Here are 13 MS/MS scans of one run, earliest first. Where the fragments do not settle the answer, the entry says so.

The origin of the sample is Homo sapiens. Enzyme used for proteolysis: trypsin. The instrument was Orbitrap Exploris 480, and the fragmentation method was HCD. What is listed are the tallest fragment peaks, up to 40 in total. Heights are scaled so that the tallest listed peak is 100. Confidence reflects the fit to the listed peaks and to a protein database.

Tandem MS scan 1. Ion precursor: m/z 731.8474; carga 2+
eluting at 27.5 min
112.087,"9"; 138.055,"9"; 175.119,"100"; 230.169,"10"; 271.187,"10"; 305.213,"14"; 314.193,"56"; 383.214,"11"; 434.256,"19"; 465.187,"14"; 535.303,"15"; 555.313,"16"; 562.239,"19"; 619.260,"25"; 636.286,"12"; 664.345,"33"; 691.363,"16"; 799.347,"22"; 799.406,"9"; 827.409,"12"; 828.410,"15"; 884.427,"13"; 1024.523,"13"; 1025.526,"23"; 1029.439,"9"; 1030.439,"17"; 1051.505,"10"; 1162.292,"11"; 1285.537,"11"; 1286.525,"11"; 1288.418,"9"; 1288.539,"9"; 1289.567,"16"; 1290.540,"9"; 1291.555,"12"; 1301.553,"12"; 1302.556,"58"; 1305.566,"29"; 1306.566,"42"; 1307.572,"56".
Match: [TMTpro]-ETEYGPC[Trioxidation]RR
How sure: fairly high
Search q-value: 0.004
Ions assigned:
112.087 imm R-NH3
175.119 y1
305.213 whole tag
314.193 y2-NH3
434.256 b1
465.187 y3-NH3
535.303 b2
562.239 y4-NH3
619.260 y5-NH3
636.286 y5
664.345 b3
799.347 y6
827.409 b4
884.427 b5
1029.439 y8

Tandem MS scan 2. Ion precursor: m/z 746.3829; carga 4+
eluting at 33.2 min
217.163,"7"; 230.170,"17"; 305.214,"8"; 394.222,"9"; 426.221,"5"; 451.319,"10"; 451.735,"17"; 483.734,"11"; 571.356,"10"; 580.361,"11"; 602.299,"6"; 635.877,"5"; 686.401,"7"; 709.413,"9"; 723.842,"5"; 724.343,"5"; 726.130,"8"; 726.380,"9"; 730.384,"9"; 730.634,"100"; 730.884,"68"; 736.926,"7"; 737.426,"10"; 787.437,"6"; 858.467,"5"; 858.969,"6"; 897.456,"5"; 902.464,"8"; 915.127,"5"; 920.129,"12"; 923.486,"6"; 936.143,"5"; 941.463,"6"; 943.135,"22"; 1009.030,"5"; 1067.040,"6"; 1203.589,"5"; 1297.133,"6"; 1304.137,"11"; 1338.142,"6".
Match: [TMTpro]-RM[Oxidation]QN[Deamidated]DTAENETTEK[TMTpro]EEK[TMTpro]
How sure: medium
Alternatives: [TMTpro]-RM[Oxidation]Q[Deamidated]NDTAENETTEK[TMTpro]EEK[TMTpro], very low
Ions assigned (top candidate):
305.214 whole tag
426.221 b4 2+
451.319 y1
483.734 b5 2+
571.356 y4 2+
580.361 y2
635.877 y5 2+
686.401 y6 2+
730.384 prec-CH4SO 4+
736.926 y7 2+
737.426 y7 2+ isotope
787.437 b4-CH4SO
858.467 y9 2+
858.969 y9 2+ isotope
902.464 b5-CH4SO
1009.030 y12 2+
1203.589 b8-CH4SO

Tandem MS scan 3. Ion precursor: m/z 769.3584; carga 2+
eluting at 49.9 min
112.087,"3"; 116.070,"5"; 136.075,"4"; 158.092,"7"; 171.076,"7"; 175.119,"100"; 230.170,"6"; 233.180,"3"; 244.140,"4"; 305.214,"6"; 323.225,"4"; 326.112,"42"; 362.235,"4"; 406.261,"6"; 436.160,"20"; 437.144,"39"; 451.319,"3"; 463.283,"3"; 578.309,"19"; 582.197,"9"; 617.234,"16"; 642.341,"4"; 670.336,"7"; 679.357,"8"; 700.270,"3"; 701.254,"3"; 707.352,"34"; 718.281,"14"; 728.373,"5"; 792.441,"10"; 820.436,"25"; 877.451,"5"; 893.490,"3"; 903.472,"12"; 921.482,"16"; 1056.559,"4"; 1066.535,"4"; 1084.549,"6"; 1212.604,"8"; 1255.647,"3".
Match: [TMTpro]-TGDEITYQC[Trioxidation]R
How sure: fairly high
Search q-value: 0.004
Ions assigned:
112.087 imm R-NH3
136.075 imm Y
158.092 y1-NH3
175.119 y1
305.214 whole tag
326.112 y2
406.261 b1
436.160 y3-H2O
437.144 y3-NH3
463.283 b2
578.309 b3
617.234 y4
679.357 a4
700.270 y5-H2O
701.254 y5-NH3
707.352 b4
718.281 y5
792.441 a5
820.436 b5
893.490 a6
903.472 b6-H2O
921.482 b6
1066.535 b7-H2O
1084.549 b7
1212.604 b8

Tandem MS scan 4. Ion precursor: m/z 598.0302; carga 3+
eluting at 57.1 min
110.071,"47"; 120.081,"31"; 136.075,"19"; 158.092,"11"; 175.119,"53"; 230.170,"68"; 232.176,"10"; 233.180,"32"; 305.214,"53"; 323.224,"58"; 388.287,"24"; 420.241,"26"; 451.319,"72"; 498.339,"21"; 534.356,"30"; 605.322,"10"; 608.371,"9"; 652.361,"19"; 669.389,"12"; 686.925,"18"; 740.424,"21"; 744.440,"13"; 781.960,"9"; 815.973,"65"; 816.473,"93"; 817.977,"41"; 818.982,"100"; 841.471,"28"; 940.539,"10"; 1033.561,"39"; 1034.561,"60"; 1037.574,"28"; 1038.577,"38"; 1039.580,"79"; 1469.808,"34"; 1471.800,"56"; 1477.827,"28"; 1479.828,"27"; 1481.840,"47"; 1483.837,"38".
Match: [TMTpro]-DK[TMTpro]VTAW[Dioxidation]K[TMTpro]
How sure: low
Ions assigned:
305.214 whole tag
420.241 b1
451.319 y1
652.361 y2-NH3
669.389 y2
686.925 y6 2+
740.424 y3
841.471 y4
940.539 y5

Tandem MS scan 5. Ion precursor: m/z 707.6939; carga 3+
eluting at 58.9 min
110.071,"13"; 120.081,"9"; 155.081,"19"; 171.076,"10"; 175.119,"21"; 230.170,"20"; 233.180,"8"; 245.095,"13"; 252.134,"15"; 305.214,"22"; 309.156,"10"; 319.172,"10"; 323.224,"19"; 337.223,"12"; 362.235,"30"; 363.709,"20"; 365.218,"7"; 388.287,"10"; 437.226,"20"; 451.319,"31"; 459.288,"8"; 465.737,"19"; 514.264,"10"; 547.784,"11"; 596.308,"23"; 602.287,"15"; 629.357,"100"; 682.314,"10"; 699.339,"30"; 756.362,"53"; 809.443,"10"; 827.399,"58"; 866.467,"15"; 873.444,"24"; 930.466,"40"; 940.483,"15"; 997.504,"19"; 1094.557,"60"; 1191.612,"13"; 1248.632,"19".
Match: [TMTpro]-GPP[Oxidation]GPM[Oxidation]GPPGLAGPPGESGR
How sure: medium
Alternatives: [TMTpro]-GPP[Oxidation]GP[Oxidation]MGPPGLAGPPGESGR, very low
Ions assigned (top candidate):
155.081 int. GP
171.076 int. P[Oxidation]G
175.119 y1
245.095 int. PM[Oxidation]
252.134 int. GPP
305.214 whole tag
309.156 int. GPPG
319.172 y3
362.235 b1
365.218 int. PPGL
459.288 b2
547.784 y12 2+
596.308 y13 2+
602.287 y6
629.357 b4
682.314 y7-NH3
699.339 y7
756.362 y8
809.443 b6-CH4SO
827.399 y9
866.467 b7-CH4SO
873.444 b6
930.466 b7
940.483 y10
997.504 y11
1094.557 y12
1191.612 y13
1248.632 y14

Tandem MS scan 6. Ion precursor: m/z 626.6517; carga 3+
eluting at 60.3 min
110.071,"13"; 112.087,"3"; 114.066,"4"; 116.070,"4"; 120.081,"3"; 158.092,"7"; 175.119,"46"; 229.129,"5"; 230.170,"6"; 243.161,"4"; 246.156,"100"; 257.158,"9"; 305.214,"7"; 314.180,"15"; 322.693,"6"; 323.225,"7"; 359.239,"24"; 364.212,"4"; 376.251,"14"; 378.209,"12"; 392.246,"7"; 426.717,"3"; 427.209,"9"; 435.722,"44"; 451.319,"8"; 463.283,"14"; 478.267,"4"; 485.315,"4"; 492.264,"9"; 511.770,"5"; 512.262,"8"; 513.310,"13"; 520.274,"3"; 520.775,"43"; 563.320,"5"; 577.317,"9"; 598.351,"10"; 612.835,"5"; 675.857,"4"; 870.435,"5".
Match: [TMTpro]-AHNQDLGLAGSC[Trioxidation]LAR
How sure: fairly high
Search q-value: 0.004
Ions assigned:
110.071 imm H
112.087 imm R-NH3
158.092 y1-NH3
175.119 y1
229.129 y2-NH3
246.156 y2
257.158 b2 2+
305.214 whole tag
314.180 b3 2+
359.239 y3
376.251 b1
378.209 b4 2+
426.717 b5-H2O 2+
427.209 b5-NH3 2+
435.722 b5 2+
485.315 a2
492.264 b6 2+
511.770 b7-H2O 2+
512.262 b7-NH3 2+
513.310 b2
520.775 b7 2+
577.317 b8 2+
612.835 b9 2+
675.857 b11-H2O 2+
870.435 b5

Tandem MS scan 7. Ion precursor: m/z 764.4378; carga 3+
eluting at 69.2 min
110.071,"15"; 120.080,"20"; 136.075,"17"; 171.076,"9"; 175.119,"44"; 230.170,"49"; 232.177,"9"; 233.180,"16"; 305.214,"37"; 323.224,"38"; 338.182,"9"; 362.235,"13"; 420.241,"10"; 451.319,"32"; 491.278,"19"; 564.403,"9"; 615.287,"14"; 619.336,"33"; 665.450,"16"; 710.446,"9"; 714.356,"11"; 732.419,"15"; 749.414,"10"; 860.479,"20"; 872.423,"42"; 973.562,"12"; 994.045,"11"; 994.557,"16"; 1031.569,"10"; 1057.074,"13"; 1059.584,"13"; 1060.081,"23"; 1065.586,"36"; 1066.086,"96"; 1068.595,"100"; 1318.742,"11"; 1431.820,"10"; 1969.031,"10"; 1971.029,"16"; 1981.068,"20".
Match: unknown

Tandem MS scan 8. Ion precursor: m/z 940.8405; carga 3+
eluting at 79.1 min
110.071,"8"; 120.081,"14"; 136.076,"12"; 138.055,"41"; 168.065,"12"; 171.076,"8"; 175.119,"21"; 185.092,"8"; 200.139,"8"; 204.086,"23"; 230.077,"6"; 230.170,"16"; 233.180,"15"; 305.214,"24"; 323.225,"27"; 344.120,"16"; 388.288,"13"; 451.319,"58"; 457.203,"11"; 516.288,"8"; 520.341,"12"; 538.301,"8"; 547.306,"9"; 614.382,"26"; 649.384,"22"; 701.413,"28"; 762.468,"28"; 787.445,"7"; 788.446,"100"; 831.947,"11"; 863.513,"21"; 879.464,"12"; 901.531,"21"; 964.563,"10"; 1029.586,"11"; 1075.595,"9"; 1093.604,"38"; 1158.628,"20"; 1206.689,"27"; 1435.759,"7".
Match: SK[TMTpro]ELTTEIDNNIEQISSYK[TMTpro]
How sure: high
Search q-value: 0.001
Ions assigned:
136.076 imm Y
230.077 int. DN
305.214 whole tag
344.120 int. DNN
451.319 y1
457.203 int. IDNN
520.341 b2
538.301 b7-H2O 2+
547.306 b7 2+
614.382 y2
649.384 b3
701.413 y3
762.468 b4
788.446 y4
831.947 b12 2+
863.513 b5
901.531 y5
964.563 b6
1029.586 y6
1075.595 b7-H2O
1093.604 b7
1158.628 y7
1206.689 b8
1435.759 b10

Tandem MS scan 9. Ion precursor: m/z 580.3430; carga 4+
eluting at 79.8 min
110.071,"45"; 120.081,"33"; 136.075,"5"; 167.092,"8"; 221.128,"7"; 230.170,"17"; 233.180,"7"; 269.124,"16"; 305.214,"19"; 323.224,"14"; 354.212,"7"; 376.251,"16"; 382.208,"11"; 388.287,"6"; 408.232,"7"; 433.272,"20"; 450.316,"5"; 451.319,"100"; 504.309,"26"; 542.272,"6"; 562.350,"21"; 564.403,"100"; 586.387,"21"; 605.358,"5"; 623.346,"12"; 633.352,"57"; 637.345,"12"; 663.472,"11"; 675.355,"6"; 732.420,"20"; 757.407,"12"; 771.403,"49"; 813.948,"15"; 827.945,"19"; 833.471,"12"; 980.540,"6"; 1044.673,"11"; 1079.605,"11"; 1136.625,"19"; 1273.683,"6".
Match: [TMTpro]-QAEVTFVGHPGNLVIK[TMTpro] with an M+1 precursor
How sure: high
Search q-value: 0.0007
Ions assigned:
110.071 imm H
120.081 imm F
269.124 int. PGN
305.214 whole tag
382.208 int. PGNL
433.272 b1
451.319 y1
504.309 b2
564.403 y2
605.358 y14 3+
633.352 b3
637.345 b9 2+
663.472 y3
732.420 b4
771.403 b12 2+
827.945 b13 2+
833.471 b5
980.540 b6
1044.673 y7
1079.605 b7
1136.625 b8
1273.683 b9

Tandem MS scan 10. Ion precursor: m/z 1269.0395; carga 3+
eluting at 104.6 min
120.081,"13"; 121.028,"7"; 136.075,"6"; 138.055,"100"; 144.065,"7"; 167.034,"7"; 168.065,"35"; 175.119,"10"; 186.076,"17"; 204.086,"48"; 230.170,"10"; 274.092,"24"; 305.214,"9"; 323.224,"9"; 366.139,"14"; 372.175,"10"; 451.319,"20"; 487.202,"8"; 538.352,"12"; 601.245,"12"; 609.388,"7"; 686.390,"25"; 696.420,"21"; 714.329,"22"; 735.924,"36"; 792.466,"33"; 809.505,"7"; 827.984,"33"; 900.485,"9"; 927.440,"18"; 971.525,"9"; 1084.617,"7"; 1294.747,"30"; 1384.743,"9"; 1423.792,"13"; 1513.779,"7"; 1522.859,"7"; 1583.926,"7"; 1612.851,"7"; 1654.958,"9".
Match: [TMTpro]-EGK[TMTpro]EYGVVLAPDGSTVAVEPLLAGLEAGLQGR with an M+1 precursor
How sure: fairly high
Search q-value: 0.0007
Ions assigned:
136.075 imm Y
175.119 y1
305.214 whole tag
686.390 b7 2+
735.924 b8 2+
792.466 b9 2+
827.984 b10 2+
900.485 y9
971.525 y10
1084.617 y11
1294.747 y13
1423.792 y14
1522.859 y15
1583.926 b9
1654.958 b10

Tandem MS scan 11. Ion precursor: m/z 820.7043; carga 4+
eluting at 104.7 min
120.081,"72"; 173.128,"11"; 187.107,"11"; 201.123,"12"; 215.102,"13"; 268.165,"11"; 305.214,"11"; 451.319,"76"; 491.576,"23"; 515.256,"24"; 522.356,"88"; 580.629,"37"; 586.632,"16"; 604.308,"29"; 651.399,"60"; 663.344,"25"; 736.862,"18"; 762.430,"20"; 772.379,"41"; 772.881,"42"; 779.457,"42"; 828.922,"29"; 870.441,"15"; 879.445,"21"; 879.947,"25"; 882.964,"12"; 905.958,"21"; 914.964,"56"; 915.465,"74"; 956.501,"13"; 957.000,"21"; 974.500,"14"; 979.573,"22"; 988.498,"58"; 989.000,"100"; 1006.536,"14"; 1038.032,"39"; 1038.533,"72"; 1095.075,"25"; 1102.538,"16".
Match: [TMTpro]-N[Deamidated]NN[Deamidated]EK[TMTpro]DM[Oxidation]ALTAFVLISLQEAK[TMTpro]
How sure: low
Alternatives: [TMTpro]-N[Deamidated]N[Deamidated]NEK[TMTpro]DM[Oxidation]ALTAFVLISLQEAK[TMTpro], very low; [TMTpro]-NN[Deamidated]N[Deamidated]EK[TMTpro]DM[Oxidation]ALTAFVLISLQEAK[TMTpro], very low
Ions assigned (top candidate):
120.081 imm F
173.128 int. IS-CO
201.123 int. IS
305.214 whole tag
451.319 y1
522.356 y2
651.399 y3
663.344 b6 2+
736.862 b7 2+
762.430 y4-NH3
772.379 b8 2+
772.881 b8 2+ isotope
779.457 y4
828.922 b9 2+
870.441 b10-H2O 2+
879.445 b10 2+
879.947 b10 2+ isotope
905.958 b11-H2O 2+
914.964 b11 2+
915.465 b11 2+ isotope
979.573 y6
988.498 b12 2+
989.000 b12 2+ isotope
1038.032 b13 2+
1038.533 b13 2+ isotope

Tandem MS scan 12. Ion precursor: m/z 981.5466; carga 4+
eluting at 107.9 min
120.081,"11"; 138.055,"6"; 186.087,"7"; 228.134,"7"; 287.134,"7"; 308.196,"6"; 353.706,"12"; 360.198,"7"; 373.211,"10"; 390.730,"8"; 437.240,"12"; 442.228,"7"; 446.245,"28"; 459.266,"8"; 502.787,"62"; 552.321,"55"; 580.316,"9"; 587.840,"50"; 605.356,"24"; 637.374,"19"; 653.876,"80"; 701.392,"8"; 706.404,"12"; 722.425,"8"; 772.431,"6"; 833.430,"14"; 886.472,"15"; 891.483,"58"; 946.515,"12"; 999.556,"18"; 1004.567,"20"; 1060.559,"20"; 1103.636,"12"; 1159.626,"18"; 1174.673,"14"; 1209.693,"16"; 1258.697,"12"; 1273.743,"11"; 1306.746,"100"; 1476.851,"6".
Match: [TMTpro]-AGAATGRIVAVIGAVVDVQ[Deamidated]FDEGLPPILNALEVQGR with an M+2 precursor
How sure: low
Alternatives: [TMTpro]-AGAATGRIVAVIGAVVDVQFDEGLPPILNALEVQGR with an M+3 precursor, very low
Ions assigned (top candidate):
120.081 imm F
228.134 int. GAV
308.196 int. LPP
360.198 y3
459.266 y4
605.356 y11 2+
653.876 y12 2+
701.392 y6
772.431 y7
886.472 y8
999.556 y9
1209.693 y11
1306.746 y12
1476.851 y14

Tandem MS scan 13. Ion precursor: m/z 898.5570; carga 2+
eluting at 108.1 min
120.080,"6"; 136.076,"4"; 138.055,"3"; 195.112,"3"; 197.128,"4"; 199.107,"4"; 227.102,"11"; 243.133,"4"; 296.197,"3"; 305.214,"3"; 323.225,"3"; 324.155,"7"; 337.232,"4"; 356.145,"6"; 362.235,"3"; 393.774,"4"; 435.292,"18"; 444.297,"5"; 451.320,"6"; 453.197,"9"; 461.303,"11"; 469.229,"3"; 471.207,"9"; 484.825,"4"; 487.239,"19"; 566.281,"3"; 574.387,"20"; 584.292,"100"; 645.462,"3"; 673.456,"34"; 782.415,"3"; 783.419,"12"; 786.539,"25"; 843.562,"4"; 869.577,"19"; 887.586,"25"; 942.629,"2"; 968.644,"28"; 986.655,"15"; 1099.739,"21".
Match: [TMTpro]-GVLVLTVLLPPEEL
How sure: high
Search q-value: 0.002
Ions assigned:
195.112 int. PP
199.107 int. PE-CO
227.102 int. PE
243.133 y2-H2O
305.214 whole tag
324.155 int. PPE
356.145 int. PEE
362.235 b1
453.197 int. PPEE
461.303 b2
469.229 y4-H2O
487.239 y4
566.281 y5-H2O
574.387 b3
584.292 y5
645.462 a4
673.456 b4
786.539 b5
869.577 b6-H2O
887.586 b6
968.644 b7-H2O
986.655 b7
1099.739 b8